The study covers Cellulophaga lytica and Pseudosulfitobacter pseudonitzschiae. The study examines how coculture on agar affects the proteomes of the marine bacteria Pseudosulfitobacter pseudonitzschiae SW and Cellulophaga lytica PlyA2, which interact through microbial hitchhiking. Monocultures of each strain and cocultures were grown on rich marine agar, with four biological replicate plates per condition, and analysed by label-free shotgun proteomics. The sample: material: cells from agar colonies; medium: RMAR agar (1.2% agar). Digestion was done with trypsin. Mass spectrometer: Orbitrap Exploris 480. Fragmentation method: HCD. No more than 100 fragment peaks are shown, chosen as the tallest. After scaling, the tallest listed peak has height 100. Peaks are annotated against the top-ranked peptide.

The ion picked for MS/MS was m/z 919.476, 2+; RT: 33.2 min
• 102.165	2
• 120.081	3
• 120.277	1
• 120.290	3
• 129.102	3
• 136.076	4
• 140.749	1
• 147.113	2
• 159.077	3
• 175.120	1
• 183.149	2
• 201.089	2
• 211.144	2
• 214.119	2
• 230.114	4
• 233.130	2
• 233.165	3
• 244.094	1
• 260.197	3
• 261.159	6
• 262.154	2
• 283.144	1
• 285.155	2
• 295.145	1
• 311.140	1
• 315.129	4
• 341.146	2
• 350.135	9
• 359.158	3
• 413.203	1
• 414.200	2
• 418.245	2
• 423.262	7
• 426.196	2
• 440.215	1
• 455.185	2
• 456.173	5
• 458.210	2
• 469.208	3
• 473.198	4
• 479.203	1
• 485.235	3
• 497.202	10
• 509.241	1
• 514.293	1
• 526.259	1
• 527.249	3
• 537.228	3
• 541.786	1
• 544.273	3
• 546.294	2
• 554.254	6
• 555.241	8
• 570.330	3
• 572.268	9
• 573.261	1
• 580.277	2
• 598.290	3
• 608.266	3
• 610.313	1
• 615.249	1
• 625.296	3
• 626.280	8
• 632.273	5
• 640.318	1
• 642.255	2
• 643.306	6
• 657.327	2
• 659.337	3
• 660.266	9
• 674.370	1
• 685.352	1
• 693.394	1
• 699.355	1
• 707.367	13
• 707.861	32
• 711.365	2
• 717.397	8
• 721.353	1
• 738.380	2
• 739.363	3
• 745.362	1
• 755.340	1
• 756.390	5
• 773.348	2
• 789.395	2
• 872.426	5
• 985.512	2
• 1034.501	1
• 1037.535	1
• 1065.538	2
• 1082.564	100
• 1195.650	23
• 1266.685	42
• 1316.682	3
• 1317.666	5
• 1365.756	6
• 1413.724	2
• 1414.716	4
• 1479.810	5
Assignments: 175.12 y1 +R, 262.15 y2 +S, 418.25 y4 +GV, 872.43 y7 +YYQ, 985.51 y8 +L, 1082.56 y9 +P, 541.79 y9^2, 1195.65 y10 +L, 1266.69 y11 +A, 1365.76 y12 +V, 1479.81 y13 +N, 159.08 b2 +SA, 230.11 b3 +A, 359.16 b4 +E, 473.20 b5 +N, 572.27 b6 +V, 643.31 b7 +A, 756.39 b8 +L, 1065.54 y9-NH3, 674.37 y12-H2O^2, 341.15 b4-H2O, 455.19 b5-H2O, 456.17 b5-NH3, 554.25 b6-H2O, 555.24 b6-NH3, 625.30 b7-H2O, 626.28 b7-NH3, 738.38 b8-H2O, 739.36 b8-NH3, 544.27 a6, 183.15 internal-LP-CO, 201.09 internal-AE, 211.14 internal-LP, 214.12 internal-NV, 244.09 internal-EN, 285.16 internal-NVA, 315.13 internal-AEN, 414.20 internal-AENV, 136.08 immonium Y
Assignment: SAAENVALPLYYQGVSR
Assignment confidence: 99%
Could also be: none close
Modifications: none; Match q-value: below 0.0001; From protein: Phosphonate-transporting ATPase (Celly_1890, F0RCL6); Location: 99-115; Species: Cellulophaga lytica; Measured neutral mass: 1836.937 Da; Residues whose order the peaks leave open: S1-A2, Y11-Q13, G14-V15